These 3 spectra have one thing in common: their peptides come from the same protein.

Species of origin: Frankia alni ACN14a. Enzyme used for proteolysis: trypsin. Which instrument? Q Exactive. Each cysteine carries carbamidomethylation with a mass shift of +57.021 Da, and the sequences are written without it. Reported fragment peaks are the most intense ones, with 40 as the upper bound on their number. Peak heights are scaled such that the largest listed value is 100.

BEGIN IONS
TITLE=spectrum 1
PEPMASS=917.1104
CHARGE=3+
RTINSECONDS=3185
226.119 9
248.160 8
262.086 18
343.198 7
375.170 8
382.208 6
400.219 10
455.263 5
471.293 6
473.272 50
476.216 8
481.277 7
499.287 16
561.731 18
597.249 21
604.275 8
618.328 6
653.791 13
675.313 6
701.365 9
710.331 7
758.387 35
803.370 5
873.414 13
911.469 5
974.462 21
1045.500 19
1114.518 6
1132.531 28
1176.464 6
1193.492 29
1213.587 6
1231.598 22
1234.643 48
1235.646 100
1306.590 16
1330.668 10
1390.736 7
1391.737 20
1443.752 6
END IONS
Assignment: NM[Oxidation]ITGAAQM[Oxidation]DGAILVVSATDGPMPQTK (confidence 0.99)
Ions assigned: 473.27 [y4], 758.39 [y7], 1193.49 [b12], 1132.53 [y11], 1231.60 [y12], 974.46 [y9], 1045.50 [y10], 262.09 [b2], 873.41 [y8], 1330.67 [y13], 226.12 [internal-PQ], 701.37 [y6], 476.22 [b4], 604.28 [b6], 248.16 [y2], 375.17 [b3], 343.20 [internal-ITGA], 1443.75 [y14], 1114.52 [y11-H2O], 1213.59 [y12-H2O], 675.31 [b7], 1176.46 [b12-NH3], 803.37 [b8], 455.26 [y4-H2O]

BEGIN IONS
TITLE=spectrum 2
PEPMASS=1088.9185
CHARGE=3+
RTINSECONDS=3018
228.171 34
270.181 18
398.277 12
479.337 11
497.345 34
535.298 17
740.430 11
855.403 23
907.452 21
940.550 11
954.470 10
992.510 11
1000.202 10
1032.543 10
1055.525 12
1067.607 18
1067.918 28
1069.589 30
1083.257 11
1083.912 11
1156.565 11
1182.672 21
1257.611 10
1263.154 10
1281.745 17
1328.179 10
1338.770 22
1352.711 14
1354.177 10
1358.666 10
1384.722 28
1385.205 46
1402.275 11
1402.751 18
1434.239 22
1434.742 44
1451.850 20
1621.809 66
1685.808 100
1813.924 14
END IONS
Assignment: GIVKVNETVEIVGIKPETTTTTVTGVEM[Oxidation]FR (confidence 0.99)
Ions assigned: 1685.81 [y15], 1621.81 [y15-CH4SO], 1434.74 [y26^2+ isotope], 497.35 [b5], 228.17 [internal-VK], 1069.59 [b10], 1384.72 [y25^2+], 855.40 [y7], 1434.24 [y26^2+], 1338.77 [b13], 1182.67 [b11], 907.45 [y16^2+], 1451.85 [b14], 270.18 [b3], 1281.75 [b12], 535.30 [b10^2+], 1813.92 [y16], 1352.71 [y25-CH4SO^2+], 1055.53 [y9], 398.28 [b4], 740.43 [b7], 992.51 [y18^2+], 1083.26 [precursor-NH3^3+], 940.55 [b9], 1156.57 [y10], 479.34 [b5-H2O], 954.47 [y8], 1257.61 [y11], 1263.15 [y23^2+], 1358.67 [y12]

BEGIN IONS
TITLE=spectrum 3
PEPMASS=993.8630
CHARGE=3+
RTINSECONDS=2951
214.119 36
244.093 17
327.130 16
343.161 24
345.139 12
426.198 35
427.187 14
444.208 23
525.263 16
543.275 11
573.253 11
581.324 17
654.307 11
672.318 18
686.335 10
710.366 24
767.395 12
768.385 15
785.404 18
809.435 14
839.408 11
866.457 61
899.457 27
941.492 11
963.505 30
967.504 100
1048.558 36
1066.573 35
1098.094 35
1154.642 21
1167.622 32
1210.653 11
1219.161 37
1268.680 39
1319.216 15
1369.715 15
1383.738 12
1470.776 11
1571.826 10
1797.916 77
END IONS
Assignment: VNETVEIVGIKPETTTTTVTGVEMFRK (confidence 0.99)
Ions assigned: 967.50 [y8], 1797.92 [y16], 866.46 [y7], 1268.68 [y11], 1219.16 [y22^2+], 1048.56 [y19^2+], 214.12 [b2], 1098.09 [y20^2+], 1066.57 [y9], 426.20 [b4-H2O], 1167.62 [y10], 963.51 [y17^2+], 899.46 [y16^2+], 710.37 [y5], 343.16 [b3], 444.21 [b4], 1154.64 [y21^2+], 672.32 [b6], 785.40 [b7], 244.09 [internal-NE], 581.32 [y4], 327.13 [internal-NET-H2O], 525.26 [b5-H2O], 1369.72 [y12], 1319.22 [y24^2+], 768.39 [b7-NH3], 809.44 [y6], 427.19 [b4-NH3], 767.40 [b7-H2O], 1383.74 [y25^2+], 345.14 [internal-NET], 654.31 [b6-H2O], 543.28 [b5], 1470.78 [y13], 1210.65 [y22-NH3^2+], 941.49 [b9], 1571.83 [y14]

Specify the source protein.
Elongation factor Tu (tuf, Q0RRS3).

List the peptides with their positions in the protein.
NMITGAAQMDGAILVVSATDGPMPQTK (93-119), GIVKVNETVEIVGIKPETTTTTVTGVEMFR (237-266), VNETVEIVGIKPETTTTTVTGVEMFRK (241-267).

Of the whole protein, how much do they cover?
Residue count: 58 covered of 397 total (15%).